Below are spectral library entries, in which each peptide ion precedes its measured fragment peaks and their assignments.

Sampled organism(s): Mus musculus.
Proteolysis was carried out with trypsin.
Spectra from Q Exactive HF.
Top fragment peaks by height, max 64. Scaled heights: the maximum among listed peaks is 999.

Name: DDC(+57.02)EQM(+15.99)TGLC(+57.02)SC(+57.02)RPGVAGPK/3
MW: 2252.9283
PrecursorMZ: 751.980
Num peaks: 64
363.090 95 a3
384.079 67
391.087 168 b3
391.234 99 y8++
399.913 60
411.114 78
466.694 55
514.766 74 y10++
520.132 80 b4
526.676 69
527.003 83
528.678 168
543.231 55
576.648 97
584.523 88
590.934 79
592.281 77
599.013 90
600.668 71
614.963 68
630.184 56 b5-H2O
632.807 165
634.220 75
634.311 65
651.316 84 y12++
655.295 71
663.931 103
663.955 80
669.625 180
671.349 78
676.296 59
686.633 64
697.313 109
705.318 59
708.634 87
714.297 90
721.346 150 y14-H2O++
740.645 70
740.922 111
745.976 186 precursor-H2O+++
755.356 73
763.384 70
777.206 55 b6-H2O
798.014 123
835.900 170
850.395 83
859.893 215
868.416 59
877.078 82
932.421 66 y17++
932.931 334
934.418 91
1003.923 56 y18-NH3++
1159.445 89
1188.547 313 y11
1358.659 999 y13
1459.700 791 y14
1606.739 735 y15
1734.781 365 y16
1845.813 238 y17-H2O
2023.876 400 y18
2235.908 562
2252.037 208
2253.929 839 precursor
Confidence: secure, 99%